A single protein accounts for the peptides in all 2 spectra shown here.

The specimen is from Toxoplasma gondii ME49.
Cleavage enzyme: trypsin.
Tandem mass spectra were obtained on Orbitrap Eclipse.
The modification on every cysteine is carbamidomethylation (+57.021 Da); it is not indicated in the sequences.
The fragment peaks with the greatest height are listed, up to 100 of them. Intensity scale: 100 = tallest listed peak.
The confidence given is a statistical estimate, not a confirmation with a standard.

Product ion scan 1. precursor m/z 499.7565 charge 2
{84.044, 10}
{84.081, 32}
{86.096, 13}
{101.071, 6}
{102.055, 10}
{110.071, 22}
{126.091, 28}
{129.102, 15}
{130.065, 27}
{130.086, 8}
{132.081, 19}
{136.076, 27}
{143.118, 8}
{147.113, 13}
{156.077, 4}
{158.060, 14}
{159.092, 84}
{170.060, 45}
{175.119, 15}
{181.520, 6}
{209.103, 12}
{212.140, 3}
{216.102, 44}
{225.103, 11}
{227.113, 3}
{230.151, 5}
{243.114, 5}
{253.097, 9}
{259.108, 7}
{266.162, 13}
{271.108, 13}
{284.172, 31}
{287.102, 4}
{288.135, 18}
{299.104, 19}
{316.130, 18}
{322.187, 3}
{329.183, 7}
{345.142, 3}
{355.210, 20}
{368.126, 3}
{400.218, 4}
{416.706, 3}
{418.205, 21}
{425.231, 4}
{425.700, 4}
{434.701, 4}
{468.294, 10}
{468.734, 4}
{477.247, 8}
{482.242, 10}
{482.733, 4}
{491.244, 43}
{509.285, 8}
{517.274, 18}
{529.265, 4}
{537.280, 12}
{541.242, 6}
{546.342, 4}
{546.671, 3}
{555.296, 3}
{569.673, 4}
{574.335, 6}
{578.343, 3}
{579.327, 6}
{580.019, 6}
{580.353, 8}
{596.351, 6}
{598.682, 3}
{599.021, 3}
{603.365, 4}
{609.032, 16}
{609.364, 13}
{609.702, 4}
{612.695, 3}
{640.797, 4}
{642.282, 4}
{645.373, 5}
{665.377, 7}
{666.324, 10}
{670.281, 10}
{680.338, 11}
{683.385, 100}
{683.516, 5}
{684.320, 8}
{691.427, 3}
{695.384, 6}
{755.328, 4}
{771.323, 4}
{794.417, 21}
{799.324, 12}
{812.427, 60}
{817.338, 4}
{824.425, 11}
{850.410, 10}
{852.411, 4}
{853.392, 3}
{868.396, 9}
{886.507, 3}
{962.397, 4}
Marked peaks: 147.113 (y1+ +K), 284.172 (y2+ +H), 355.210 (y3+ +A), 468.294 (y4+ +I), 596.351 (y5+ +Q), 683.385 (y6+ +S), 812.427 (y7+ +E), 316.130 (b2+ +WE), 129.102 (y1-H2O+), 130.086 (y1-NH3+), 266.162 (y2-H2O+), 579.327 (y5-NH3+), 665.377 (y6-H2O+), 794.417 (y7-H2O+), 288.135 (a2+), 491.244 (parent-NH3++), 322.187 (int IAH), 329.183 (int SQI), 345.142 (int ESQ), 400.218 (int SQIA), 84.044 (Imm-E-H2O), 84.081 (Imm-K-NH3), 86.096 (Imm-L/I), 101.071 (Imm-Q), 102.055 (Imm-E), 110.071 (Imm-H), 159.092 (Imm-W)
Top hit: WESQIAHK
Est. probability: 99%
Could also be: none in contention

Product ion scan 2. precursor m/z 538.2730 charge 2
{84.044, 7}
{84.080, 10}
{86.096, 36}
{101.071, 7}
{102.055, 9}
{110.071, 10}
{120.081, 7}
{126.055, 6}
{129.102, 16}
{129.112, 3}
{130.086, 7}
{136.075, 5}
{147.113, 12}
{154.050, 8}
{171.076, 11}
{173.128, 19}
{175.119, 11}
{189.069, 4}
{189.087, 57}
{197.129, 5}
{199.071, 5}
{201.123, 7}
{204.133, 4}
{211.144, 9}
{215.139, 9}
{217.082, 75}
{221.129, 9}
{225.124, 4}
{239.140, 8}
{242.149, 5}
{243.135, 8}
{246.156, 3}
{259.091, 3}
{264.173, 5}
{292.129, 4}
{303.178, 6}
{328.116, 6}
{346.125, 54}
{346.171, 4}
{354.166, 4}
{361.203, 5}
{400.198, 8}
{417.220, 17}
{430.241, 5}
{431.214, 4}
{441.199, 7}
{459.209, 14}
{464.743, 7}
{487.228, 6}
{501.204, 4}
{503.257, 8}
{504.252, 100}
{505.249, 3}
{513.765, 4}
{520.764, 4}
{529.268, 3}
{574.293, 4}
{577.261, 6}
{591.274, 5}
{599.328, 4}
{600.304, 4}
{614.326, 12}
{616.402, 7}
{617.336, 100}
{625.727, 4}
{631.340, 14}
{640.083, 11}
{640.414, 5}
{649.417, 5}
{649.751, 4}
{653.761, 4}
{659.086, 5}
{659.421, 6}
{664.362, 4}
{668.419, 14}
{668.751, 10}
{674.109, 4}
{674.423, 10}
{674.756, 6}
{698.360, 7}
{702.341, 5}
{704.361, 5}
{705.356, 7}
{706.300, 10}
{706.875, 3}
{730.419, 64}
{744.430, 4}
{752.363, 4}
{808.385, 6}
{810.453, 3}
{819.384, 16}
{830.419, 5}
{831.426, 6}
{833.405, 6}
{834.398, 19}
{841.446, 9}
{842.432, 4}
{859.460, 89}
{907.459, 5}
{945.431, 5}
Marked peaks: 175.119 (y1+ +R), 246.156 (y2+ +A), 303.178 (y3+ +G), 417.220 (y4+ +N), 504.252 (y5+ +S), 617.336 (y6+ +L), 730.419 (y7+ +L), 859.460 (y8+ +E), 217.082 (b2+ +SE), 346.125 (b3+ +E), 459.209 (b4+ +L), 400.198 (y4-NH3+), 487.228 (y5-NH3+), 599.328 (y6-H2O+), 600.304 (y6-NH3+), 841.446 (y8-H2O+), 842.432 (y8-NH3+), 199.071 (b2-H2O+), 328.116 (b3-H2O+), 441.199 (b4-H2O+), 189.087 (a2+), 431.214 (a4+), 529.268 (parent-H2O++), 173.128 (int LS-CO), 201.123 (int LS), 215.139 (int EL-CO), 225.124 (int EL-H2O), 243.135 (int EL), 259.091 (int EE), 84.044 (Imm-E-H2O), 86.096 (Imm-L/I), 102.055 (Imm-E), 129.112 (Imm-R)
Top hit: SEELLSNGAR
Est. probability: 99%
Could also be: none in contention

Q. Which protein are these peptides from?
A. Uncharacterized protein (TGME49_268830, S8F0X4).

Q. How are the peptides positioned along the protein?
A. WESQIAHK (67-74), SEELLSNGAR (131-140).

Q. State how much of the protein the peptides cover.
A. 3% of the sequence (18 out of 536 residues).